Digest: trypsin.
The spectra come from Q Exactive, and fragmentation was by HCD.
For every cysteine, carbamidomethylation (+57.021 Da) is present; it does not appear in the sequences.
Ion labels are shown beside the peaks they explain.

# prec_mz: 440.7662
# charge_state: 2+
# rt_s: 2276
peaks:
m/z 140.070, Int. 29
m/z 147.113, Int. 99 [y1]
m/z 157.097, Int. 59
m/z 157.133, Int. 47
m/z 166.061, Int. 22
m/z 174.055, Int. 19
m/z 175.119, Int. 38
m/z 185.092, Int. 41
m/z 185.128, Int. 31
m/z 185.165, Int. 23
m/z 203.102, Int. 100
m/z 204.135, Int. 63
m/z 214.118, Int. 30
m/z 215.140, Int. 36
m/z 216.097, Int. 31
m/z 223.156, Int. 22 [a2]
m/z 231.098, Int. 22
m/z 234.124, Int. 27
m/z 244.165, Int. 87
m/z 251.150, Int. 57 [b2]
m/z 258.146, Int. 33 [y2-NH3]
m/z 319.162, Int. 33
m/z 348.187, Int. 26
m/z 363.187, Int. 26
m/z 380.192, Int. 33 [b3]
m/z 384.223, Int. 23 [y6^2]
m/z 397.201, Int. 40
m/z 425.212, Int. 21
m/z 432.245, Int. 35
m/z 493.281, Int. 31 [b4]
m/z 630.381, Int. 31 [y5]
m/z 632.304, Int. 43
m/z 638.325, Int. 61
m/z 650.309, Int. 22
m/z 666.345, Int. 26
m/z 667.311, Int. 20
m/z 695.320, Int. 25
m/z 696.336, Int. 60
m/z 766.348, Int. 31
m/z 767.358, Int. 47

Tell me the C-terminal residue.
K = lysine.

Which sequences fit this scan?
LHEILQK [high, 99%]

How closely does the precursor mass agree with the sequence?
+0.1 ppm, based on a calculated m/z of 440.7662.

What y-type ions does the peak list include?
y1, y5 and y6.

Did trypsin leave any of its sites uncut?
No.